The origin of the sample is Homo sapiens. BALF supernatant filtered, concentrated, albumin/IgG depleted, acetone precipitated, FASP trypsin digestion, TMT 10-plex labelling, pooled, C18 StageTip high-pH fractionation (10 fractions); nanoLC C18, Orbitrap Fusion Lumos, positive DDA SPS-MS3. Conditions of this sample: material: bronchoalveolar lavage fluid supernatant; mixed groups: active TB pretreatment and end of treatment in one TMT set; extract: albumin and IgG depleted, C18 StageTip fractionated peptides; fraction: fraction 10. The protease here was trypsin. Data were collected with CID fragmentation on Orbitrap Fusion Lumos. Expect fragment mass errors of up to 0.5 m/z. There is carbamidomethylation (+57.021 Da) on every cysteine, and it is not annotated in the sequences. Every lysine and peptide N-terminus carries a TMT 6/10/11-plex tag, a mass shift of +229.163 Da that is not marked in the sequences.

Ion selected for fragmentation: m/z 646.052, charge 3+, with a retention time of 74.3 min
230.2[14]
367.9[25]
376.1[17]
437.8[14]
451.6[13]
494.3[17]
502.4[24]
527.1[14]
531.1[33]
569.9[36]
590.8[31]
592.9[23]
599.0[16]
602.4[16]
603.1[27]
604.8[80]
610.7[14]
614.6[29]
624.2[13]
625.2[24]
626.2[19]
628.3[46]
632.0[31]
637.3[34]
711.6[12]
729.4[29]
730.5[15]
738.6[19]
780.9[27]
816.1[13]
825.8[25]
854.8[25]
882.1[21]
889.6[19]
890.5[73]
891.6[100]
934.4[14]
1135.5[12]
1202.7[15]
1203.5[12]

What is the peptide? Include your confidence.
FKPATGFPLGSSLR, 99%

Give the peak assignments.
b2++ (367.9), b5++ or y5-NH3+ (502.4), b6++ (531.1), y12-H2O++ (592.9), b7++ (604.8), y7+ (729.4), y7+ M+1 (730.5), y13++ (780.9), b12-H2O++ (816.1), y12+ (1202.7), y12+ M+1 (1203.5)

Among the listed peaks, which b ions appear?
b2, b6 and b7.